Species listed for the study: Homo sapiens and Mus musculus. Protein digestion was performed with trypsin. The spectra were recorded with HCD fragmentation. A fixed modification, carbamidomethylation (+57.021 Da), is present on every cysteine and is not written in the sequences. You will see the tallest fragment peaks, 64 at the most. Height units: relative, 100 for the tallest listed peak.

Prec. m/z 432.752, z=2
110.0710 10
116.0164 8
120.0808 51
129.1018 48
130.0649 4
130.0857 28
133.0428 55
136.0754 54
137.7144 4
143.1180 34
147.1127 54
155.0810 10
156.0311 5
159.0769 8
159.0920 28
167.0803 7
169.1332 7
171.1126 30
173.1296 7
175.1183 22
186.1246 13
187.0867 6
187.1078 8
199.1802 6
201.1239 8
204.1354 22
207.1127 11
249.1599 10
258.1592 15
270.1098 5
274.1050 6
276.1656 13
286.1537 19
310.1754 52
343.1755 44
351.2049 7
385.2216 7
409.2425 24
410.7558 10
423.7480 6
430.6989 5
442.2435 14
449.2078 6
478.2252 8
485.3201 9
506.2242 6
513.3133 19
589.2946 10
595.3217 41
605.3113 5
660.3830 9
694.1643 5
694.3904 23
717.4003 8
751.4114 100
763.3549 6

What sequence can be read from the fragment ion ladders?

The precursor has m/z 432.752 and charge 2+, which gives a neutral mass of 863.489 Da.

y series, reading in from the C-terminus, initial value water plus a proton (19.018):
y1 147.1127: +128.0949 = K
y2 310.1754: +163.0627 = Y
y3 409.2425: +99.0671 = V
y4 595.3217: +186.0792 = W
y5 694.3904: +99.0687 = V
y6 751.4114: +57.0210 = G
Taking the last y ion from MH+ leaves 113.09 = L/I

LGVWVYK is the matched peptide, and its calculated mass is 863.491 Da. The ladders do not distinguish L from I.

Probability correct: 99%
Annotated peaks: 751.41 is y6, 147.11 is y1, 136.08 is immonium Y, 310.18 is y2, 129.10 is y1-H2O, 343.18 is int. GVW, 595.32 is y4, 143.12 is a2, 171.11 is b2, 159.09 is immonium W, 130.09 is y1-NH3, 409.24 is y3, 694.39 is y5, 286.15 is int. VW, 258.16 is int. VW-CO, 442.24 is int. GVWV, 385.22 is int. VWV, 423.75 is precursor-H2O²⁺